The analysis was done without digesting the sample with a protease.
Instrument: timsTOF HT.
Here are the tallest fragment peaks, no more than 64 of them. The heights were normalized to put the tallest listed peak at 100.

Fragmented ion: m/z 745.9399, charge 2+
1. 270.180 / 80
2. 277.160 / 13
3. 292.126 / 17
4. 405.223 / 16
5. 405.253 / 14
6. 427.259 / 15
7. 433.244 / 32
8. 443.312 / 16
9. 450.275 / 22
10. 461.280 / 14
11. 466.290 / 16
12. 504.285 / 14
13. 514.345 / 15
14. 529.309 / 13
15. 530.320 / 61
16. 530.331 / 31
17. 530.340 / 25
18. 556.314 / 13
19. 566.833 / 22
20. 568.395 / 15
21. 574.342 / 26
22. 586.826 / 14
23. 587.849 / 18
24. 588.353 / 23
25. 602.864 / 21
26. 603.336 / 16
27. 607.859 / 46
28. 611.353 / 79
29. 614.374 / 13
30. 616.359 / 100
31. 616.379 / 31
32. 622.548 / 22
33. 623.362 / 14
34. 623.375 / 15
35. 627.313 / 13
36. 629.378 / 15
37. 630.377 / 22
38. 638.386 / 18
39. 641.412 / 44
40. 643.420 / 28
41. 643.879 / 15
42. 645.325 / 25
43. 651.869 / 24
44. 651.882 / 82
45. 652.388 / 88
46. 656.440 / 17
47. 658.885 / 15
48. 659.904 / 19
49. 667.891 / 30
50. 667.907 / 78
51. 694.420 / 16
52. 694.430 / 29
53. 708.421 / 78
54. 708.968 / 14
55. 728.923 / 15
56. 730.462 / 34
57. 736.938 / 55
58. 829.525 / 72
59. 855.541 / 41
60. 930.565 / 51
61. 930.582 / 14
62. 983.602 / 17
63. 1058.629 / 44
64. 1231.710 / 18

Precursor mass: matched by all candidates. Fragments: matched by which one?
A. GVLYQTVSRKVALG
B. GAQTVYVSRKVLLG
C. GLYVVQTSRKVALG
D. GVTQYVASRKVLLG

Best fit: A
b and y ions matched in the spectrum: 14 for A, 2 for B, 9 for C and 3 for D.

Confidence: very high
Ion assignments:
270.180  b3
292.126  int YQ
433.244  b4
566.833  b10 2+
611.353  y11 2+
616.359  b11 2+
643.420  y6
645.325  b6-NH3
651.882  b12 2+
652.388  b12 2+ 13C
658.885  y12-H2O 2+
667.891  y12 2+
708.421  b13 2+
730.462  y7
736.938  p-H2O 2+
829.525  y8
930.565  y9
1058.629  y10
1231.710  b11